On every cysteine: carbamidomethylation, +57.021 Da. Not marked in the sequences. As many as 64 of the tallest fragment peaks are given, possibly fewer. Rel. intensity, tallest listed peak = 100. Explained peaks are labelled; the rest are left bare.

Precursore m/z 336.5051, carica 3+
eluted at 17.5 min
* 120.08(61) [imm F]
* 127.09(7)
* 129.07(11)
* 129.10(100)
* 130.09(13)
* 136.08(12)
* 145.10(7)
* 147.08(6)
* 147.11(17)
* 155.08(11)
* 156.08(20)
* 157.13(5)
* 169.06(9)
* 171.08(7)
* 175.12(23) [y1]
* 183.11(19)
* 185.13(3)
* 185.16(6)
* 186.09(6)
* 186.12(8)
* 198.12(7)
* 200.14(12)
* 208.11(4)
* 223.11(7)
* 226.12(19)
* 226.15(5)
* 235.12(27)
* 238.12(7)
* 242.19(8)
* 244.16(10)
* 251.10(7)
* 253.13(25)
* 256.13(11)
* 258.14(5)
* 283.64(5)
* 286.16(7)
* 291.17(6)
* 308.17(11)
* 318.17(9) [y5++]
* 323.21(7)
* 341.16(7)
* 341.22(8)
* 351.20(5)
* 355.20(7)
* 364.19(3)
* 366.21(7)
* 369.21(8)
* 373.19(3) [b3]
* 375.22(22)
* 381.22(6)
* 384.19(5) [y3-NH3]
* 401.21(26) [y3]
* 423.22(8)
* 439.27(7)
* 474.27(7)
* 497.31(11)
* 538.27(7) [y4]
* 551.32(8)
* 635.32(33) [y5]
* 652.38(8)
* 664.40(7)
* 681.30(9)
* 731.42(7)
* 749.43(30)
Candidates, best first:
1. FPQPHPER - 0.90
Molecular formula: C46H66N14O12
Calculated monoisotopic mass: 1006.4985 Da
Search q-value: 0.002
From protein: Lanosterol synthase ERG7 (ERG7, P38604)
Position in protein: 57-64
Organism: Saccharomyces cerevisiae

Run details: Sample source (organism): Saccharomyces cerevisiae. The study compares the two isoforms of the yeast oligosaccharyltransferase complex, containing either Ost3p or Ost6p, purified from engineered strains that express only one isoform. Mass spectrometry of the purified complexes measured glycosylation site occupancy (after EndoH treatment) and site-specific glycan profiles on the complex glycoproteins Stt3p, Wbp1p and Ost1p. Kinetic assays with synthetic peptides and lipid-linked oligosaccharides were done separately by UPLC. Sample conditions: strain: BY4742 derivative; material: purified oligosaccharyltransferase complex; genotype: OST3 complex only (ost6 deletion, OST3 overexpression, OST4-1D4 tag); extract: tryptic peptides, EndoH deglycosylated. For digestion, trypsin was used. Which instrument and fragmentation? Q Exactive and HCD.